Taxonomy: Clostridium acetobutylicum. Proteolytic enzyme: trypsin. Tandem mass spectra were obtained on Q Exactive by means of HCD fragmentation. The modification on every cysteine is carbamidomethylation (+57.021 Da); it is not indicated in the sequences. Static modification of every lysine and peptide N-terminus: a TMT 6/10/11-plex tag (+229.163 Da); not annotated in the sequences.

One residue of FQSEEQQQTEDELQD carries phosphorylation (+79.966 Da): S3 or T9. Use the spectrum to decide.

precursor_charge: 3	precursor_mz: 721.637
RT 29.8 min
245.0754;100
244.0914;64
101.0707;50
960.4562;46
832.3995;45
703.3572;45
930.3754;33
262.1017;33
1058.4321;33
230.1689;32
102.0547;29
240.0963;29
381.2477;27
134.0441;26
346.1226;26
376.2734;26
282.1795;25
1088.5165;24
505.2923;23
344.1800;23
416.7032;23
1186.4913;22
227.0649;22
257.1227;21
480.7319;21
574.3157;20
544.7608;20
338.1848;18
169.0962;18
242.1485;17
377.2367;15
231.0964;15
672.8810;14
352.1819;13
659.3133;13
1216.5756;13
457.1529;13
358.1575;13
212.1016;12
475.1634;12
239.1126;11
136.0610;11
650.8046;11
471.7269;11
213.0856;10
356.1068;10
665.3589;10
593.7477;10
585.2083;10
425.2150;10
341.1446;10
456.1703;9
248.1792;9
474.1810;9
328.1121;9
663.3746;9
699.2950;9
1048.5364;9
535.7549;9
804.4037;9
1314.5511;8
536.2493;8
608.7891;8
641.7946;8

Position of the modification: S3. Written out: FQS[+79.9663]EEQQQTEDELQD. S3 fits b5 at 930.3754, b6 at 1058.4321 and b7 at 1186.4913; the alternative, T9, fails to.

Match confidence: 99%
Identified fragments:
y1 +D 134.04
y2 +Q 262.10
b1 +F 377.24
b2 +Q 505.29
b5 +S[+79.9663]EE 930.38
b6 +Q 1058.43
b7 +Q 1186.49
b8 +Q 1314.55
y2-H2O 244.09
y2-NH3 245.08
y3-NH3 358.16
b3-H3PO4 574.32
b4-H3PO4 703.36
b5-H3PO4 832.40
b6-H3PO4 960.46
b7-H3PO4 1088.52
b8-H3PO4 1216.58
internal-TE-H2O 213.09
internal-TE 231.10
internal-LQ 242.15
internal-QQ 257.12
internal-TED-H2O 328.11
internal-TED 346.12
internal-QTED 474.18
internal-TEDE 475.16
Q immonium 101.07
E immonium 102.05
cleaved tag 230.17